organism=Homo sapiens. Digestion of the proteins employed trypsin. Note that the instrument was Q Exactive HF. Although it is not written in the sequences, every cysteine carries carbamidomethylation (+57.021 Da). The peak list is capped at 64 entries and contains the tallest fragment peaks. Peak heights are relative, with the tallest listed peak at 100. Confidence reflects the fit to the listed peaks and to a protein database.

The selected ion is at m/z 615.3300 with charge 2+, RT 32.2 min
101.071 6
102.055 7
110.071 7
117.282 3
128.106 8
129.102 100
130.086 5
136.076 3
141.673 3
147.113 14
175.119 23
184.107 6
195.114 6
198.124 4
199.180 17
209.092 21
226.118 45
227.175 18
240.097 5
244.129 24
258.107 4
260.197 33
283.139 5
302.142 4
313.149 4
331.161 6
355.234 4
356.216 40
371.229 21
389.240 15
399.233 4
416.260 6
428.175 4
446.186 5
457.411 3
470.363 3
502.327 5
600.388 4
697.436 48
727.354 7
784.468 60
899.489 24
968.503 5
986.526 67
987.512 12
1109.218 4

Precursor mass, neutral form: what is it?
The neutral mass is 1228.645 Da, from (m/z − 1.00728) × 2.

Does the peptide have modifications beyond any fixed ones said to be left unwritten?
No modification to report.

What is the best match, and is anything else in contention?
#1 DKSDSPAIQLR	99%

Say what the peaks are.
Imm-Q = 101.071, y1 = 175.119, b2-18 = 226.118, b2 = 244.129, b5-18^2 = 258.107, b3-18 = 313.149, b3 = 331.161, internal-IQL = 355.234, y3-17 = 399.233, y3 = 416.260, b4-18 = 428.175, b4 = 446.186, y5 = 600.388, y6 = 697.436, y7 = 784.468, y8 = 899.489, y9-18 = 968.503, y9 = 986.526